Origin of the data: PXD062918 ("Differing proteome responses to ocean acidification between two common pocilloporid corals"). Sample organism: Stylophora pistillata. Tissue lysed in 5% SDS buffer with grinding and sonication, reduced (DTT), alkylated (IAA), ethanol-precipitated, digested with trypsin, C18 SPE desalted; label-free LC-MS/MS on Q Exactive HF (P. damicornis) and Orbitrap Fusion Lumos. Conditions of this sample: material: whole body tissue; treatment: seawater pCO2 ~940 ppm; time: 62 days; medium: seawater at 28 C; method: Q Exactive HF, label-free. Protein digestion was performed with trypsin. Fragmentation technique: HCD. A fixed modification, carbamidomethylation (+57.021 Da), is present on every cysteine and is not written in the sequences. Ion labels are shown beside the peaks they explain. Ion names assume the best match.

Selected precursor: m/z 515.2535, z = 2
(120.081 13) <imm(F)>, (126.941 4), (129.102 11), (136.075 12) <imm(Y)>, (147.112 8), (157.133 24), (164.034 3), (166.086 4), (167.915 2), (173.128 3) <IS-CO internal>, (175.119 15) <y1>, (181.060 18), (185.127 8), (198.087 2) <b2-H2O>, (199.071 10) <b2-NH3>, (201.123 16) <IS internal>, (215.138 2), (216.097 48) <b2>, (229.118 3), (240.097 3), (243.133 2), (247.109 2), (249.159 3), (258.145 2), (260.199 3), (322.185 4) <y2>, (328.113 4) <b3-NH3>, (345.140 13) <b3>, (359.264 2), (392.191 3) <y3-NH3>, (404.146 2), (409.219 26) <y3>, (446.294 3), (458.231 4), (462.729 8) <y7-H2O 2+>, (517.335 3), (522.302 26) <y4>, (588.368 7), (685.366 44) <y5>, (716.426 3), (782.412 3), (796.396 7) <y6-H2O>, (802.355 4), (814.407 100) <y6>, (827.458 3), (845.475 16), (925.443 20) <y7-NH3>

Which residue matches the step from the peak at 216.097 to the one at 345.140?
The two peaks differ by 129.043; this matches glutamate (E), residue mass 129.043.

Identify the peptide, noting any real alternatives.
{"SQEYISFR": "99%"}

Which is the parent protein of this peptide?
Maspardin (Spg21, A0A2B4SDQ0), residues 11 to 18.

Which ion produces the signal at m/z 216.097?
m/z 216.097 = b2; the first 2 residues (SQ), charge 1+.